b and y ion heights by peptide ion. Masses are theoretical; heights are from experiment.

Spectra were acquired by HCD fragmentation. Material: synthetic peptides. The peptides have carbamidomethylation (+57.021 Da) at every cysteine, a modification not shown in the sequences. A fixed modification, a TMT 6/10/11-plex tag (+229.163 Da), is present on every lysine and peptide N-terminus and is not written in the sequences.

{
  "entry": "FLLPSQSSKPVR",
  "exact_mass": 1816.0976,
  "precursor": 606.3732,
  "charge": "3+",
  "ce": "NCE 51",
  "peak_mz": [175.119,274.187,371.240,377.239,490.323,559.330,603.407,607.856,700.460,728.498,787.492,815.530,902.562,915.550,1117.653,1214.705,1327.790],
  "height": [33,2,18,100,78,1,32,4,1,2,2,2,3,1,4,9,1],
  "assignment": ["y1","y2","y3","b1","b2","y8^2","b3","y9^2","b4","y4","b5","y5","y6","b6","y8","y9","y10"]
}

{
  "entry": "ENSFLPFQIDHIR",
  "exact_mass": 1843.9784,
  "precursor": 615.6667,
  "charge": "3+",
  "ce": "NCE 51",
  "peak_mz": [175.119,213.135,288.203,359.213,425.262,473.256,540.289,560.288,653.373,707.356,781.432,820.440,928.500,1025.553],
  "height": [38,2,11,45,50,71,7,100,6,31,5,6,5,4],
  "assignment": ["y1","y3^2","y2","b1","y3","b2","y4","b3","y5","b4","y6","b5","y7","y8"]
}

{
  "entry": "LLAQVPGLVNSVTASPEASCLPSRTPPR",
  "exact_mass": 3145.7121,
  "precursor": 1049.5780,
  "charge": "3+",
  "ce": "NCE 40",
  "peak_mz": [175.119,272.172,343.254,369.224,405.733,456.338,462.275,470.272,527.375,585.806,621.325,655.434,734.372,754.502,777.888,810.458,813.407,863.931,908.577,913.465,923.542,956.981,1014.002,1021.661,1063.537,1083.573,1120.729,1148.589,1197.116,1241.642,1246.650,1310.679,1321.804,1346.198,1402.740,1467.737,1486.807,1554.769,1625.806,1726.854],
  "height": [12,3,48,23,3,37,2,6,45,1,6,100,6,77,4,4,3,2,17,2,2,2,3,13,4,2,7,2,25,4,4,3,2,5,3,5,2,3,2,3],
  "assignment": ["y1","y2","b1","y3","y7^2","b2","y8^2","y4","b3","y10^2","y11^2","b4","y13^2","b5","y14^2","y7","y15^2","y16^2","b7","y17^2","y8","y18^2","y19^2","b8","y20^2","y9","b9","y22^2","y23^2","y11","y24^2","y25^2","b11","y26^2","y27^2","y13","b27^2","y14","y15","y16"]
}

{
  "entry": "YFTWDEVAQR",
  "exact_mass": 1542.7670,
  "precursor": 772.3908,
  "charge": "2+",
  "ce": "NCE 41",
  "peak_mz": [175.119,303.178,374.215,393.234,473.283,540.302,602.326,641.350,717.353,903.432,942.456,1004.480,1071.499,1151.548,1170.567,1369.663],
  "height": [100,14,18,80,46,48,94,59,13,16,84,11,46,15,6,6],
  "assignment": ["y1","y2","y3","b1","y4","b2","y5","b3","y6","y7","b5","y8","b6","y9","b7","b9"]
}

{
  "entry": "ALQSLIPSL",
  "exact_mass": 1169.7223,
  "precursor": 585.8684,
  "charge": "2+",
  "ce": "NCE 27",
  "peak_mz": [219.134,316.187,429.271,542.350,629.382,742.466,855.550],
  "height": [6,100,2,2,6,32,95],
  "assignment": ["y2","y3","y4","b3","b4","b5","b6"]
}

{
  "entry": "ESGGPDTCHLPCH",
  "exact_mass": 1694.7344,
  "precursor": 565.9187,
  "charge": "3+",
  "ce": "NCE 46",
  "peak_mz": [156.077,316.107,332.155,359.213,413.160,446.245,503.266,526.244,560.288,585.756,657.341,772.367,873.415,1033.446],
  "height": [100,26,2,22,33,14,26,6,76,2,2,44,10,10],
  "assignment": ["y1","y2","y5^2","b1","y3","b2","b3","y4","b4","b9^2","b5","b6","b7","b8"]
}

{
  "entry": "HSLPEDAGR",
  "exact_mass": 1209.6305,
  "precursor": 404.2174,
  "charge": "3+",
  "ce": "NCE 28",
  "peak_mz": [175.119,184.118,227.634,232.140,284.176,303.178,322.654,367.229,379.196,418.204,454.261,454.737,547.247,567.345,644.300],
  "height": [3,2,14,2,6,16,100,13,1,26,50,1,25,37,63],
  "assignment": ["y1","b1^2","b2^2","y2","b3^2","y3","y6^2","b1","y7^2","y4","b2","b6^2","y5","b3","y6"]
}

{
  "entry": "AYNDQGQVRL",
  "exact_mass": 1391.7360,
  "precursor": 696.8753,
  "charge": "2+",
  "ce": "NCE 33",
  "peak_mz": [301.207,464.271,578.314,631.328,693.341,700.410,1006.479,1092.543],
  "height": [30,10,10,40,100,100,10,10],
  "assignment": ["b1","b2","b3","b9^2","b4","y6","b7","y9"]
}

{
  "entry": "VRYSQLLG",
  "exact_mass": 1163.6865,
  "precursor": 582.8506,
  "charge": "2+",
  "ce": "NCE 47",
  "peak_mz": [189.123,329.239,368.221,432.250,485.340,488.793,648.403,735.435,863.494,976.578],
  "height": [44,53,49,100,17,18,6,62,56,4],
  "assignment": ["y2","b1","b4^2","b5^2","b2","b6^2","b3","b4","b5","b6"]
}